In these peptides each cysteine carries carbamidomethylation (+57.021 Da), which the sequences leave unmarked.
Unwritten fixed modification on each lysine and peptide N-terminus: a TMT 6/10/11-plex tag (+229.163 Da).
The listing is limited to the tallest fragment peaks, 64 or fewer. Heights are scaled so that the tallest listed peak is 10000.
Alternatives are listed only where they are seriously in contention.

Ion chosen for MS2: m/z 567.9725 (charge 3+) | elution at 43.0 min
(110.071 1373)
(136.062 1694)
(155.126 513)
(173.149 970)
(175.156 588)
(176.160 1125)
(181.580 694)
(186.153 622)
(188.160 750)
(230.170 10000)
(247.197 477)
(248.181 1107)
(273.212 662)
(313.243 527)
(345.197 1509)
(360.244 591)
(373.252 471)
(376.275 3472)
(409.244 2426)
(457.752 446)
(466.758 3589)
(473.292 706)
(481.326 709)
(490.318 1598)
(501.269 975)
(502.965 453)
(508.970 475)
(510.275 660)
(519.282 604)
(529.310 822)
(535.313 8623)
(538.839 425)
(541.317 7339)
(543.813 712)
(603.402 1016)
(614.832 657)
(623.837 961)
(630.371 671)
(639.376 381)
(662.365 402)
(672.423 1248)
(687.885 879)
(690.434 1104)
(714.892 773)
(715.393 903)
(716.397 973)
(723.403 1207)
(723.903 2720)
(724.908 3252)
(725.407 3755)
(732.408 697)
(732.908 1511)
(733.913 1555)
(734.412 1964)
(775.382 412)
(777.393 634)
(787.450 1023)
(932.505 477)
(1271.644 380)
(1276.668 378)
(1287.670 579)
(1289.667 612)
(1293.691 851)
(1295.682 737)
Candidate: DKDDS[Phospho]LNK
Match confidence: 99%
Lower-ranked matches: nothing close
PTMs: phosphorylation on S5; Elemental formula: C61[13C]12H124N14[15N]3O26P; Error: +0.1 ppm; Explained intensity: 43%; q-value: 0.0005; Protein's organism: Plasmodium falciparum
Peak assignments:
m/z 230.170: intact tag
m/z 345.197: b1
m/z 376.275: y1
m/z 409.244: b3^2
m/z 457.752: b4-H2O^2
m/z 466.758: b4^2
m/z 473.292: y2-NH3
m/z 490.318: y2
m/z 501.269: b5-H3PO4^2
m/z 535.313: parent-H3PO4^3
m/z 603.402: y3
m/z 614.832: b7-H3PO4^2
m/z 630.371: y7-H3PO4^2
m/z 672.423: y4-H3PO4
m/z 787.450: y5-H3PO4
m/z 932.505: b4

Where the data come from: The specimen is from Plasmodium falciparum 3D7. Conditions of this sample: strain: 3D7 DiCre PP7-HA:loxP; material: schizonts (saponin-lysed parasite pellet); medium: RPMI 1640 with Albumax II in human erythrocytes; extract: SMOAC phosphopeptide enrichment, basic reversed-phase fractionation; tmt channels: vehicle (DMSO) vs rapamycin-induced PP7 disruption, 5 each; fraction: fraction 4. Proteins were subjected to digestion with trypsin. Run on Orbitrap Eclipse, fragmented with HCD.